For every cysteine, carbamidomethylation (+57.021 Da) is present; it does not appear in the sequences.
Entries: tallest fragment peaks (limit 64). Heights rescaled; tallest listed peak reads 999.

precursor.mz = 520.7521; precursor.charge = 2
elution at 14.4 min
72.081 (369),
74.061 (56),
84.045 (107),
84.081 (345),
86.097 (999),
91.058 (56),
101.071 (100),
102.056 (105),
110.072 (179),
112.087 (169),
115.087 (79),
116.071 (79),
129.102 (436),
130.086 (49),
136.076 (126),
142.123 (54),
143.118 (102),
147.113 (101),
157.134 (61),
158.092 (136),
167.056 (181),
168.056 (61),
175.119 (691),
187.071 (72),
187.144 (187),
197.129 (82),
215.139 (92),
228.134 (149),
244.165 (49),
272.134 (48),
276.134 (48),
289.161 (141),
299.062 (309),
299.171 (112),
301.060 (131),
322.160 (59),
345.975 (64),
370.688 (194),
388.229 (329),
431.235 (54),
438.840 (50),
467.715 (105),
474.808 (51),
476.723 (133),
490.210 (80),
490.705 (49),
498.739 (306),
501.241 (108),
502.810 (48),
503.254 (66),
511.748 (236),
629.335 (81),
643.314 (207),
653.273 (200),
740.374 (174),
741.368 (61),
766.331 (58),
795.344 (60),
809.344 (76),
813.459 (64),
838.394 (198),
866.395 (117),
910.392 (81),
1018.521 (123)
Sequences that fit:
1. LTATEDAAAR with a sodium ion in place of a proton (+21.982 Da); the site is not settled 90%
Measured neutral mass: 1039.490 Da
Identified fragments: y1 +R (175.119), y4 +AAA (388.229), y5 +D (503.254), b2 +LT (215.139), b6 (653.273), b8 +AA (795.344), b9 +A (866.395), y1-NH3 (158.092), y8-NH3 (809.344), y9-NH3 (910.392), b2-H2O (197.129), a2 (187.144), a9 (838.394), prec-H2O++ (511.748), immonium T (74.061), immonium L/I (86.097), immonium R-NH3 (112.087)

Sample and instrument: The protein sample was treated with trypsin for digestion. Spectra were acquired by HCD fragmentation; the instrument was Q Exactive HF.